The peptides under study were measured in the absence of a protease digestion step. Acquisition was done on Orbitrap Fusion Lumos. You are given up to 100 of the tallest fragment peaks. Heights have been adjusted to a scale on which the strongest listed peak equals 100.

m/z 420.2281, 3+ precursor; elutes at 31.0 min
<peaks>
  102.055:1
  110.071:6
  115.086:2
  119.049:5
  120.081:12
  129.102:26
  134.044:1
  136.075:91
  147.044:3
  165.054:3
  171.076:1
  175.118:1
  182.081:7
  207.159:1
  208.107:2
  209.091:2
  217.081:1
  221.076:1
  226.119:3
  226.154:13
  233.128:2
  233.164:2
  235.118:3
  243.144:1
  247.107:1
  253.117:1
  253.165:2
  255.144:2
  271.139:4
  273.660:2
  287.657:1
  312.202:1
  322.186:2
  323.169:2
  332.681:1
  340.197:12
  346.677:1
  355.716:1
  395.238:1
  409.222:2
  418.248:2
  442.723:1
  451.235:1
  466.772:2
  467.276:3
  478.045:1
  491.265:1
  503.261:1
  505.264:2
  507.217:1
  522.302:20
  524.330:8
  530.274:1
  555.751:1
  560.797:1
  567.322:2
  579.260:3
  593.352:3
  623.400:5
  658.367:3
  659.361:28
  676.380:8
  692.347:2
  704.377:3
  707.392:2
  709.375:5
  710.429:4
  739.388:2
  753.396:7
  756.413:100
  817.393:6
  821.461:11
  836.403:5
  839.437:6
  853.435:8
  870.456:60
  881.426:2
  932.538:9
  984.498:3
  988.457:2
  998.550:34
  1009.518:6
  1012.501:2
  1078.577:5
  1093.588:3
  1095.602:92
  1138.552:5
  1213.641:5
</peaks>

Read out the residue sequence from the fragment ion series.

With a charge of 3+, the precursor at m/z 420.2281 amounts to 1257.662 Da as a neutral molecule.

y series, C-terminal residue first, counted from water plus a proton (19.018):
y1 182.081: +163.063 = Y
y2 253.117: +71.036 = A
y3 409.222: +156.105 = R
y4 522.302: +113.080 = L/I
y5 659.361: +137.059 = H
y6 756.413: +97.052 = P
y7 870.456: +114.043 = N
y8 998.550: +128.094 = K
y9 1095.602: +97.052 = P
What is left from the last y ion to MH+: 163.07 = Y

The matching sequence is YPKNPHLRAY, which has a calculated mass of 1257.662 Da. The ladders do not distinguish L from I.

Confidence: high
Assignments: 182.081 [y1], 253.117 [y2], 409.222 [y3], 522.302 [y4], 659.361 [y5], 756.413 [y6], 870.456 [y7], 998.550 [y8], 1095.602 [y9], 503.261 [b4], 739.388 [y6-NH3], 853.435 [y7-NH3], 491.265 [y8-NH3(2+)], 1078.577 [y9-NH3], 233.128 [a2], 226.154 [int. PK], 235.118 [int. PH], 243.144 [int. KN], 340.197 [int. PKN], 110.071 [Imm-H], 136.075 [Imm-Y]